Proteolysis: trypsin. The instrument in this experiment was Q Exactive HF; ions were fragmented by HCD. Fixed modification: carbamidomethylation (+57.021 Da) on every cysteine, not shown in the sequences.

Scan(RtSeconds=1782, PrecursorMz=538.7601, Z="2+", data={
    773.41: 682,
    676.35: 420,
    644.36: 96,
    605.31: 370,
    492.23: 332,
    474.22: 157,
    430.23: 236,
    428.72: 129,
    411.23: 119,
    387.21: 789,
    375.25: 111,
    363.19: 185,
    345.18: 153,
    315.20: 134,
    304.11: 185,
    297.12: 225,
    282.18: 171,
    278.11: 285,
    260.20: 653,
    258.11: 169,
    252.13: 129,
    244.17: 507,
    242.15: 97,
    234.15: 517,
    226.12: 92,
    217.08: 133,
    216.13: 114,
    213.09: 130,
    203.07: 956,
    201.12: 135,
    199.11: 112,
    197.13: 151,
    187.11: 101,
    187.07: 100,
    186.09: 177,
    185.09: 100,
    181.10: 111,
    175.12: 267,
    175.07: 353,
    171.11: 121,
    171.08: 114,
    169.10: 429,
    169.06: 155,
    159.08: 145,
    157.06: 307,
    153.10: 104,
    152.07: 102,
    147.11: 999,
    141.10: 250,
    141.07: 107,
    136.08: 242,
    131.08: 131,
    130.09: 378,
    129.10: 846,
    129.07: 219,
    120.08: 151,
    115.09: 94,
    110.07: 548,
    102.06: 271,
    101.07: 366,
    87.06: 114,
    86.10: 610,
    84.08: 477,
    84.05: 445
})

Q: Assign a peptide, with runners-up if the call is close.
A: SDTPAIEESK, probability 99%

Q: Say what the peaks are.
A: 84.05 is imm(E-H2O); 84.08 is imm(K-NH3); 86.10 is imm(L/I); 102.06 is imm(E); 129.10 is y_1-H2O+; 130.09 is y_1-NH3+; 141.10 is internal PA-CO; 147.11 is y_1+; 169.10 is internal PA; 171.11 is internal TP-CO; 175.07 is a_2+; 181.10 is internal TP-H2O; 199.11 is internal TP; 203.07 is b_2+; 216.13 is y_2-H2O+; 217.08 is internal DT; 234.15 is y_2+; 282.18 is internal PAI; 304.11 is b_3+; 345.18 is y_3-H2O+; 363.19 is y_3+; 387.21 is y_7++; 428.72 is y_8-H2O++; 474.22 is y_4-H2O+; 492.23 is y_4+; 605.31 is y_5+; 676.35 is y_6+; 773.41 is y_7+

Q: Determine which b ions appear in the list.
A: b2 and b3.

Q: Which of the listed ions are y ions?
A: y1, y2, y3, y4, y5, y6 and y7.